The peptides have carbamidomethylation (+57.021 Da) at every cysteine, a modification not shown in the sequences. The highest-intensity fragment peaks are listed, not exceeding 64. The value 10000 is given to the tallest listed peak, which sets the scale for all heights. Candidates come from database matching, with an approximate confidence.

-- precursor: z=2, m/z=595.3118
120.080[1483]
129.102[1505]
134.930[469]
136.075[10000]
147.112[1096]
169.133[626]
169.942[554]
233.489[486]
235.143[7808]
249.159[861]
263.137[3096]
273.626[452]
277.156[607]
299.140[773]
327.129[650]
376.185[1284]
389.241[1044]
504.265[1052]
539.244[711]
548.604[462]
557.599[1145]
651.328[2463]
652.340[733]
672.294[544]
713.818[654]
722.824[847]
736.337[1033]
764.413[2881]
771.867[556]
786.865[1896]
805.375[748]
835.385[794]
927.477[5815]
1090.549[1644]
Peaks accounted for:
147.112 → y1 +K
389.241 → y3 +LE
504.265 → y4 +D
651.328 → y5 +F
764.413 → y6 +L
927.477 → y7 +Y
1090.549 → y8 +Y
263.137 → b2 +VY
129.102 → y1-H2O
235.143 → a2
376.185 → int. LFD
539.244 → int. YLFD
120.080 → F immonium
136.075 → Y immonium
Matches: {"VYYLFDLEK": "99%"}
Elemental formula: C59H84N10O16; Monoisotopic mass: 1188.6067 Da; Precursor error: +2.0 ppm; Backbone bonds with an ion: 7 of 8; Organism: Caenorhabditis elegans; Neutral mass: 1188.609 Da; Order taken from the database: L7-E8

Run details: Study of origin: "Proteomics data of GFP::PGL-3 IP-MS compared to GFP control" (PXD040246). The origin of the sample is Caenorhabditis elegans. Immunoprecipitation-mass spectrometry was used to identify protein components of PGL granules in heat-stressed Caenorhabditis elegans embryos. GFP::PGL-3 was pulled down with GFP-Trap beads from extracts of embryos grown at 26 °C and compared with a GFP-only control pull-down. Protein cleavage by trypsin. Instrument used: Orbitrap Exploris 480. Fragmentation used: HCD.